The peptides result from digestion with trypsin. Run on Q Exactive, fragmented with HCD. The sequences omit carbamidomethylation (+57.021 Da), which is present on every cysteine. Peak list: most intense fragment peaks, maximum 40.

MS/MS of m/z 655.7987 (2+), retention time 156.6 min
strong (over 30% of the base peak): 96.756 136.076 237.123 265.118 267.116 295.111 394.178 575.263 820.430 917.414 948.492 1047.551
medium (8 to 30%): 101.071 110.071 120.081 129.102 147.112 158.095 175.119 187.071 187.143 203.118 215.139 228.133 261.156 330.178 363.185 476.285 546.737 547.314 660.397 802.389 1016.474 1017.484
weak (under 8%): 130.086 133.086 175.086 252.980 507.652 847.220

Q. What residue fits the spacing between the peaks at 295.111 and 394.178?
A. The spacing of 99.067 matches valine (V), whose residue mass is 99.068.

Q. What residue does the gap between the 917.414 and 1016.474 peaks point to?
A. Gap 99.060: valine (V), residue mass 99.068.

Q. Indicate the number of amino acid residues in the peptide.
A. The peptide has 11 residues.

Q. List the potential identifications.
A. M(+15.99)FVDLNPDSEK
Estimated confidence: 0.99

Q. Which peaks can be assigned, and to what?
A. 120.081 (immonium F), 129.102 (y1-H2O), 130.086 (y1-NH3), 147.112 (y1), 267.116 (a2), 295.111 (b2), 330.178 (b3-CH4SO), 363.185 (y3), 394.178 (b3), 575.263 (y5), 802.389 (y7), 917.414 (y8), 1016.474 (y9)
Likely also present: TYVQCIATISR, charge 2, m/z 656.34; its peaks: 175.119 (y1), 265.118 (b2), 547.314 (y5), 660.397 (y6), 820.430 (y7), 948.492 (y8), 1047.551 (y9)